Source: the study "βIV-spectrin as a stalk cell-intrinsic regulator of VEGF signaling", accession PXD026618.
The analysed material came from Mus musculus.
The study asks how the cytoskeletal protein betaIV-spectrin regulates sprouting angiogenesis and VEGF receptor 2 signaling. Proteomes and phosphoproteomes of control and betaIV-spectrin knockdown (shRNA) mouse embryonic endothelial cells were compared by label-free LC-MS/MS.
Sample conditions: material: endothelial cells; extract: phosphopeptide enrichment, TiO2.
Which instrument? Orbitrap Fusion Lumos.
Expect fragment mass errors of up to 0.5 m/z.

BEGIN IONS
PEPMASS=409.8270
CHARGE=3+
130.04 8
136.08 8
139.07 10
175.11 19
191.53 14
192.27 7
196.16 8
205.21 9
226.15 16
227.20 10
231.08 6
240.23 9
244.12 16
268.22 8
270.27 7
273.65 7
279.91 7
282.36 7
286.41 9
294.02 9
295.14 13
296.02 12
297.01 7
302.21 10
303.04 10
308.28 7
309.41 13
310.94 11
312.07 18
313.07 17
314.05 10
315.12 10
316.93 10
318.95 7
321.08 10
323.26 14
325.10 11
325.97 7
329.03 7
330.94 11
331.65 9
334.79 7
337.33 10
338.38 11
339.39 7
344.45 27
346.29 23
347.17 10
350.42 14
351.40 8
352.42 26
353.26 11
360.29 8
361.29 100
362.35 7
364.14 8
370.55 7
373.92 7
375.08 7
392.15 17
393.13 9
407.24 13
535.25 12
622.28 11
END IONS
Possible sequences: {"SRS[Phospho]PSGS[Phospho]PHR": "medium, 80%", "SRSPS[Phospho]GS[Phospho]PHR": "very low, 15%"}
Same sequence; the site is what is uncertain.
Organism: Mus musculus | Precursor neutral mass: 1226.459 Da
Annotated peaks under the best match:
175.11 → y(1)
226.15 → b(2)-H2O
244.12 → b(2)
312.07 → y(2)
360.29 → y(7)-H3PO4²⁺